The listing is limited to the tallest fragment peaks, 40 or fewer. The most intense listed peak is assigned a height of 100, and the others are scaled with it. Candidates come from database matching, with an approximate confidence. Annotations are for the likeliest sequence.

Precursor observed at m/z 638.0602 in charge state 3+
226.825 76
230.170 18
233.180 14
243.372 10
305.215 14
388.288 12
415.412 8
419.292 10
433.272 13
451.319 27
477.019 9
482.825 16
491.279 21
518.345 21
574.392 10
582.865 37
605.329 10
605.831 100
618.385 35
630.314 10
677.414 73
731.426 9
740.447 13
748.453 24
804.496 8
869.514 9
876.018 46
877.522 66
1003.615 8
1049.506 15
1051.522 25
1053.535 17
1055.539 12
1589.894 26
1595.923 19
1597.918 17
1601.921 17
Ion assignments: 305.215 = cleaved tag | 433.272 = b1 | 451.319 = y1 | 482.825 = b3++ | 518.345 = b4++ | 582.865 = b5++ | 618.385 = b6++ | 677.414 = y3 | 731.426 = b8++ | 740.447 = y8++ | 748.453 = y4
Putative peptide: (+304.21)-QK(+304.21)VAEAPEK(+304.21) [0.99]
Modified residues: a TMTpro tag on the N-terminus, a TMTpro tag on K2 and a TMTpro tag on K9
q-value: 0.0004

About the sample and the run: The sample was digested using trypsin. Data were collected on Orbitrap Fusion Lumos.